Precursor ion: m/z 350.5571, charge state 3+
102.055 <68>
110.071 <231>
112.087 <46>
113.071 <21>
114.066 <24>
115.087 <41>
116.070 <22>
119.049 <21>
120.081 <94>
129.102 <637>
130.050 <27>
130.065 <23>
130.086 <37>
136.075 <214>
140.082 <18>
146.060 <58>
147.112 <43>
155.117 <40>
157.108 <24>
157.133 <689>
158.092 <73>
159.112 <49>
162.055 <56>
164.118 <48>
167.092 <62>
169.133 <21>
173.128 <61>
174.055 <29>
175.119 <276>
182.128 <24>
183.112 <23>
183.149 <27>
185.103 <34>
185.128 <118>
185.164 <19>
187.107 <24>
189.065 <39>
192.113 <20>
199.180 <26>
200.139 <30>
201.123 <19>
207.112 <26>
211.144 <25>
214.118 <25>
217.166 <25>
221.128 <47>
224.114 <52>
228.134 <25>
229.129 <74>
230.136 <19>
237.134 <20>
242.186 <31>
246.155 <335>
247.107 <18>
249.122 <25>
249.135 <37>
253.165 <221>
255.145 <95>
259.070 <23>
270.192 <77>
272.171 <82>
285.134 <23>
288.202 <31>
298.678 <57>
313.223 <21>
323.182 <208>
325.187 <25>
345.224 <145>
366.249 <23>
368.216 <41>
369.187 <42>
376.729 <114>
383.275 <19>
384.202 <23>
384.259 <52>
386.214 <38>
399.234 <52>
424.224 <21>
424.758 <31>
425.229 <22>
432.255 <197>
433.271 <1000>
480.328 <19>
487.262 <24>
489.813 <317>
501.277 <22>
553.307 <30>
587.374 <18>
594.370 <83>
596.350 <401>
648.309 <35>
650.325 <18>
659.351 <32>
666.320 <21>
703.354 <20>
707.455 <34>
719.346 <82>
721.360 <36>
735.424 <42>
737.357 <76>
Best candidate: ALIRPINPR
Match probability: 99%
Modifications: none | Calculated monoisotopic mass: 1048.6505 Da | Intensity explained: 45% | Cleavages seen: 7 of 8 | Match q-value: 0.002 | Cleavage: one end was not made by the enzyme | Order taken from the database: P5-I6
Fragment annotation:
175.12 y1
272.17 y2
386.21 y3
596.35 y5
298.68 y5++
376.73 y6++
433.27 y7++
489.81 y8++
185.13 b2
157.11 y1-H2O
158.09 y1-NH3
255.15 y2-NH3
369.19 y3-NH3
735.42 y6-NH3
368.22 y6-NH3++
424.76 y7-NH3++
157.13 a2
183.15 internal PI-CO
200.14 internal IN-CO
211.14 internal PI
228.13 internal IN
270.19 internal IR
325.19 internal PIN
383.28 internal LIR
480.33 internal LIRP
112.09 R-NH3 immonium

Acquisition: The digestion used trypsin. Note that the instrument was Q Exactive HF-X.